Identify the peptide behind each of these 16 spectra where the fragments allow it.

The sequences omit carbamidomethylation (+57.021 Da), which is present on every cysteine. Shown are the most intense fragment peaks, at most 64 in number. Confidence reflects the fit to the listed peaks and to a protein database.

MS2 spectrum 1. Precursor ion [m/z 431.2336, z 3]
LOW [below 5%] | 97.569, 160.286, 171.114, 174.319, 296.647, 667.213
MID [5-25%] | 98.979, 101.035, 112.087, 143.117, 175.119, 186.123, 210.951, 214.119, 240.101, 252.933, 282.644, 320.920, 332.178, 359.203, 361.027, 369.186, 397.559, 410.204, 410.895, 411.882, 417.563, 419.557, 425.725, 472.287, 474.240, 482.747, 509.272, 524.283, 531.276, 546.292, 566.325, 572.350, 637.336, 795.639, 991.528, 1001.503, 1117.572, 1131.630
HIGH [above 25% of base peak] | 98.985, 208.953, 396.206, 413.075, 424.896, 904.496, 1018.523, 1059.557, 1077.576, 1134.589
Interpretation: unknown

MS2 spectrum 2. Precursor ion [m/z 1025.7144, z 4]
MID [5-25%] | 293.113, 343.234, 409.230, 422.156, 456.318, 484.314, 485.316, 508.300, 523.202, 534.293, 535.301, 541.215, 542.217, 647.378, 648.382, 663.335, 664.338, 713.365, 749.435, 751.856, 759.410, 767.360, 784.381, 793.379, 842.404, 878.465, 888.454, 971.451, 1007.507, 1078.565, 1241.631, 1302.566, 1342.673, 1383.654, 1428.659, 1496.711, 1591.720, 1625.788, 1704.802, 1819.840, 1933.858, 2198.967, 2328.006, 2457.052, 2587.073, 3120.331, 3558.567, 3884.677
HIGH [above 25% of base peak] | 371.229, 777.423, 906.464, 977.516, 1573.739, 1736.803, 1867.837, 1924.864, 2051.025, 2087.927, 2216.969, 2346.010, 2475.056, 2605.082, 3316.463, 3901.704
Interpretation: VVDDLNQPVKCDIEEEEYGMYACTYTPEKDVPHR [99%]
Theoretical neutral mass: 4098.8285 Da | Precursor mass error: -0.0 ppm | Explained intensity: 57% | Bond coverage: 20 of 33 | Protein: Calponin-homology (CH) domain-containing protein (NEMVEDRAFT_v1g239614, A7RNL3)
Annotated peaks: y3 (409.230), y4 (508.300), y8 (977.516), y9 (1078.565), y10 (1241.631), y11 (1342.673), y12^2+ (751.856), y13 (1573.739), y14 (1736.803), y15 (1867.837), y16 (1924.864), y17 (2087.927), y18 (2216.969), y19 (2346.010), y20 (2475.056), y25 (3120.331), y27 (3316.463), y29 (3558.567), y32 (3901.704), b7 (784.381), b12 (1383.654), b14 (1625.788), y18-H2O (2198.967), y19-H2O (2328.006), y20-H2O (2457.052), y21-NH3 (2587.073), y32-NH3 (3884.677), b7-NH3 (767.360), int. EY (293.113), int. EEY (422.156), int. PVKCDI (713.365)

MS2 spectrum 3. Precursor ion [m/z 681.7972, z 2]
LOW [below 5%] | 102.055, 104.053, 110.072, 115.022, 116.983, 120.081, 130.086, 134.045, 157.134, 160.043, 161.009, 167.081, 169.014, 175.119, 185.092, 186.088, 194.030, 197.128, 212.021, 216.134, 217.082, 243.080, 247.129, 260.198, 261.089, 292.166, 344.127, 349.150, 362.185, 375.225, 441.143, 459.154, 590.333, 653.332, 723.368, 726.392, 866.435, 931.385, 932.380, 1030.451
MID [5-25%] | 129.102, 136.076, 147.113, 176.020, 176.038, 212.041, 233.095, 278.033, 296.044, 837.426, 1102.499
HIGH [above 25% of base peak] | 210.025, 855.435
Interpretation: not identified

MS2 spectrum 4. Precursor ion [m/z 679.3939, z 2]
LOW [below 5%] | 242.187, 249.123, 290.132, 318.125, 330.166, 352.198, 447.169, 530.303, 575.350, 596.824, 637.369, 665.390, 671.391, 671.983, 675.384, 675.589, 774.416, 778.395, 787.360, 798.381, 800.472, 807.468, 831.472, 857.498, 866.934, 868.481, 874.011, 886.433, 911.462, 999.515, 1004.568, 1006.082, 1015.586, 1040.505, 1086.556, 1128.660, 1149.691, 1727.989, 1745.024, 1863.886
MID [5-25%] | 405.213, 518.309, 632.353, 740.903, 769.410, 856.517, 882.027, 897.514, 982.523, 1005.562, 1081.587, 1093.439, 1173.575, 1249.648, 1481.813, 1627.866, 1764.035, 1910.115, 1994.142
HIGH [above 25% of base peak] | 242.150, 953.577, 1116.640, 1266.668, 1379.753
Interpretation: not identified

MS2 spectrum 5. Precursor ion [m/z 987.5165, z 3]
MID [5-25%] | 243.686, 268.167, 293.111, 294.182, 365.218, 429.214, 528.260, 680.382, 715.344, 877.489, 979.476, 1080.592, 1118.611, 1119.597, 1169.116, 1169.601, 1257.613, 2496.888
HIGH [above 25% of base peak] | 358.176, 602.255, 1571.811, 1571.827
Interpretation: GMYLLFFTAYGASLLTLGALSFERYR [60%]
Annotated peaks: y6^2+ (429.214), y16^2+ (877.489), y20^2+ (1118.611)

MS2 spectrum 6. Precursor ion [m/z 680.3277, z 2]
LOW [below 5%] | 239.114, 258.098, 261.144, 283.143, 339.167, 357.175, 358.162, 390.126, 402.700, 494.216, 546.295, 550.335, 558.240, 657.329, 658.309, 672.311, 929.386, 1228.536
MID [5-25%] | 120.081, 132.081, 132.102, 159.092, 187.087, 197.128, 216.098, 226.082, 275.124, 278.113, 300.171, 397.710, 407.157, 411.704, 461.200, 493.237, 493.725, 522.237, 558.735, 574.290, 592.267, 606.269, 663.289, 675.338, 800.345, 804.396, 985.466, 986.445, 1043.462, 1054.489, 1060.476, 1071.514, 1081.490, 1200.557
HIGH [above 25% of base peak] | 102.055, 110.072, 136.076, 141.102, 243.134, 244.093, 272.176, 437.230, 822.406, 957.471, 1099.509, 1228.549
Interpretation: none found

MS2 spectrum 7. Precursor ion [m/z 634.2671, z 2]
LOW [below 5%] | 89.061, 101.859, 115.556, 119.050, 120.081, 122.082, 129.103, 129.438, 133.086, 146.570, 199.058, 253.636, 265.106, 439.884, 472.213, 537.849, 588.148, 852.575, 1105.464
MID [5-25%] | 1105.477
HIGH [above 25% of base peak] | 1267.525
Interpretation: none found

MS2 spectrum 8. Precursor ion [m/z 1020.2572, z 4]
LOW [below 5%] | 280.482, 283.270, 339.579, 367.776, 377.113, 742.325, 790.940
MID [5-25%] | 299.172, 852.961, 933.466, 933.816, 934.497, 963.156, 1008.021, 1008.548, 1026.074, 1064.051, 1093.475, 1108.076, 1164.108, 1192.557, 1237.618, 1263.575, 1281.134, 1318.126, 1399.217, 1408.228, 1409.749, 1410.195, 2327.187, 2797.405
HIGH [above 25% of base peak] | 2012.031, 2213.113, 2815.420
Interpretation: AINPECGFFGVAPGTSFLSNPIAMSTFQKDTIFTNVAK [60%]
Annotated peaks: y9 (1008.548), y18 (2012.031), y20 (2213.113), y26 (2815.420), y26^2+ (1408.228), b3 (299.172), b7 (742.325), b10 (1093.475), b11 (1192.557), b12 (1263.575), y26-H2O (2797.405), y26-H2O^2+ (1399.217)

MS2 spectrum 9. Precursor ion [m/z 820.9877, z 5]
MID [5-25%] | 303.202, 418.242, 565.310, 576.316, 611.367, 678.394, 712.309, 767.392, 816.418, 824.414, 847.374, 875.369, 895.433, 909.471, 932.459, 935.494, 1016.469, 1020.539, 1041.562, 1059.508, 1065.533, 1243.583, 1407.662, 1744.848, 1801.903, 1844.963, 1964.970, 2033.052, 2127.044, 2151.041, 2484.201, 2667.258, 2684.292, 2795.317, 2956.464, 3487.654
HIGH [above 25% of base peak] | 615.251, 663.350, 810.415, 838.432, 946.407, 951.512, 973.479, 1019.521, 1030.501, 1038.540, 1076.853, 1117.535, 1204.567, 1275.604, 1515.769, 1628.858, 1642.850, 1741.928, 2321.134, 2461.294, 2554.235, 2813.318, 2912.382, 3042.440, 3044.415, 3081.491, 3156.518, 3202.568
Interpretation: [-17.0265]-QSGM[+15.9949]PNPYAIMVEEAYGLDKMEFLQGHDNEQIYRK [45%]; else [-17.0265]-QSGMPNPYAIM[+15.9949]VEEAYGLDKMEFLQGHDNEQIYRK [25%]
Annotated peaks (first sequence): y8 (1065.533), y13^2+ (824.414), y17 (2151.041), y19 (2321.134), y20 (2484.201), y22 (2684.292), y22^3+ (895.433), y23 (2813.318), y24 (2912.382), y26 (3156.518), y29 (3487.654), y22-NH3 (2667.258), y23-H2O (2795.317)

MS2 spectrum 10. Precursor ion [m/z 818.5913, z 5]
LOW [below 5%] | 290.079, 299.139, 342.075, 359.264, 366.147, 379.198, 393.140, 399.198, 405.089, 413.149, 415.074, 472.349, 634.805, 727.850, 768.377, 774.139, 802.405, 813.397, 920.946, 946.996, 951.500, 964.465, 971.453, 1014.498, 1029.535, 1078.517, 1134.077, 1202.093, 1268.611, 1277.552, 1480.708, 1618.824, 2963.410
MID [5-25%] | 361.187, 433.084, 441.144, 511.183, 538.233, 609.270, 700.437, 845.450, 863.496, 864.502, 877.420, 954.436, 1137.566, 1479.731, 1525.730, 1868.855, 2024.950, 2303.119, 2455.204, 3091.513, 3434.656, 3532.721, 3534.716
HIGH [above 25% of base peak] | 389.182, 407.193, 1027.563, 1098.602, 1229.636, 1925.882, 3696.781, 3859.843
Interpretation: DNYYVDDIKDIADFVFEMDKQTYGHDNLIVIHDK [60%]
Annotated peaks: y3 (399.198), y18^2+ (1078.517), y19 (2303.119), y19^3+ (768.377), y25 (2963.410), y26 (3091.513), y29 (3434.656), y31 (3696.781), y32 (3859.843), b3 (393.140)

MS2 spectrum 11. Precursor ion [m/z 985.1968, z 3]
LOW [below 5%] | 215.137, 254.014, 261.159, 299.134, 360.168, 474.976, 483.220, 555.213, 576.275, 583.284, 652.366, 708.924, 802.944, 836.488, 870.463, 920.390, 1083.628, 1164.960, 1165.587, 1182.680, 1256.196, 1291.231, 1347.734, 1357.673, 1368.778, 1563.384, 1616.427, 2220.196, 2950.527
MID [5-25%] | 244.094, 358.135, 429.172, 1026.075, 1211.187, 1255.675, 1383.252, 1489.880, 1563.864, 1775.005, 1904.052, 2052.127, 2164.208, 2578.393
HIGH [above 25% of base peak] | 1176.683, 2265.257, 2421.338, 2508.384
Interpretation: unidentified

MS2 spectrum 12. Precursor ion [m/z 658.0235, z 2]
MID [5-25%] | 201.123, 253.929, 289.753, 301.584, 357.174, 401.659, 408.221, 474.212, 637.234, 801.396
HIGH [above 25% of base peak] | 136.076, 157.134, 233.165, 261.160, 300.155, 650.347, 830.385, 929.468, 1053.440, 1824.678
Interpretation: no confident match

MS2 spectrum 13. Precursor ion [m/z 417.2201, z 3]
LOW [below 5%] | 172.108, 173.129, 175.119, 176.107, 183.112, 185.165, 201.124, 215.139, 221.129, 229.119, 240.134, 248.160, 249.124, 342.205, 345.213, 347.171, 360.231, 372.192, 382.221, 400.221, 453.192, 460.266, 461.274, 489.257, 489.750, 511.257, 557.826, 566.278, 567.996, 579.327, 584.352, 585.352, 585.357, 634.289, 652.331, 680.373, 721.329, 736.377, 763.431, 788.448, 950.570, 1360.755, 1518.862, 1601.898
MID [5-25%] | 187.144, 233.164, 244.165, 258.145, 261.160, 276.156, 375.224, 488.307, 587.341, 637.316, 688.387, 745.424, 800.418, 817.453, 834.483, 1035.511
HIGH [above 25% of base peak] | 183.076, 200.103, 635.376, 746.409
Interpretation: unknown

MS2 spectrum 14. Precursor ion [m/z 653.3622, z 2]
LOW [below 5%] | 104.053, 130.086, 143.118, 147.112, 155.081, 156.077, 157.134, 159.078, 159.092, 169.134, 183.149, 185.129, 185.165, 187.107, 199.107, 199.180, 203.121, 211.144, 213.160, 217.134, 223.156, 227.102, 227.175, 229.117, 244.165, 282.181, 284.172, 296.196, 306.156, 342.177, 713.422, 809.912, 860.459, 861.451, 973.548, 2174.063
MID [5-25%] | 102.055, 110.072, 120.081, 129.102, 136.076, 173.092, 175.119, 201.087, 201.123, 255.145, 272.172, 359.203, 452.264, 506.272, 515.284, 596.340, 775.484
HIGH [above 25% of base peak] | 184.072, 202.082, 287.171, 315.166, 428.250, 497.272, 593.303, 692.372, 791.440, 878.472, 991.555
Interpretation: no confident match

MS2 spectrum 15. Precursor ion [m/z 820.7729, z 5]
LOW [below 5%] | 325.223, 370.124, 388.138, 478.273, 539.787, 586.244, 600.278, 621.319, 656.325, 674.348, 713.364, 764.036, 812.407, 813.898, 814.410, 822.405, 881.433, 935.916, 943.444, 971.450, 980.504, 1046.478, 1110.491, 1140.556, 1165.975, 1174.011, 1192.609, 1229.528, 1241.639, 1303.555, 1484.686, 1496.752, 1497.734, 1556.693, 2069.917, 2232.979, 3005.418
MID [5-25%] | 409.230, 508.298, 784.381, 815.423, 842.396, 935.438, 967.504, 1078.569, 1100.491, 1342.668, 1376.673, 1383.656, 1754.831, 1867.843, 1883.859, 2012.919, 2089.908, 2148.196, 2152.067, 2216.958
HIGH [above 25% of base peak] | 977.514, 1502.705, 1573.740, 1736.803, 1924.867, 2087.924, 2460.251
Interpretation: VVDDLNQPVKCDIEEEEYGMYACTYTPEKDVPHR [99%]
Theoretical neutral mass: 4098.8285 Da | Precursor mass error: -0.1 ppm | Explained intensity: 68% | Bond coverage: 20 of 33 | Protein: Calponin-homology (CH) domain-containing protein (NEMVEDRAFT_v1g239614, A7RNL3)
Annotated peaks: y3 (409.230), y4 (508.298), y8 (977.514), y9 (1078.569), y9^2+ (539.787), y10 (1241.639), y10^2+ (621.319), y11 (1342.668), y12 (1502.705), y13 (1573.740), y14 (1736.803), y15 (1867.843), y16 (1924.867), y17 (2087.924), y18 (2216.958), b6 (656.325), b7 (784.381), b8 (881.433), b9 (980.504), b12 (1383.656), b13 (1496.752), b15 (1754.831), b16 (1883.859), b17 (2012.919), b19 (2232.979), y12-H2O (1484.686), y13-NH3 (1556.693), y17-H2O (2069.917), y18-NH3^2+ (1100.491), y20-NH3^2+ (1229.528), b20-NH3^2+ (1174.011), int. PVK (325.223), int. PVKCD (600.278), int. PVKCDI (713.364)

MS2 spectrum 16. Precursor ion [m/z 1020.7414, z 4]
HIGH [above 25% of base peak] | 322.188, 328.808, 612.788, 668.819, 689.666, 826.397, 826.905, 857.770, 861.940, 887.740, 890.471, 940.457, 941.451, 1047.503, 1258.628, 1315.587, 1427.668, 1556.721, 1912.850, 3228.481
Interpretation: LHAYDQHLNMILSDVEETITTVEIDEETFEELFR [60%]
Annotated peaks: y11 (1427.668), y12 (1556.721), b3 (322.188), b11^2+ (668.819), b14^2+ (826.397), b16^2+ (940.457), b14^2+ iso1 (826.905)

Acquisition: The sample originates from Nematostella vectensis. Eggs dejellied with cysteine; lysis in 8 M urea/ammonium bicarbonate, DTT/iodoacetamide, trypsin digestion, C18 StageTip desalting; nanoUHPLC 180-min gradient on 50 cm PepMap C18, Q Exactive Plus, data-dependent top-15 HCD. Digestion of the proteins employed trypsin. Where isotope peaks gave a fragment's charge, it was converted to its singly charged m/z.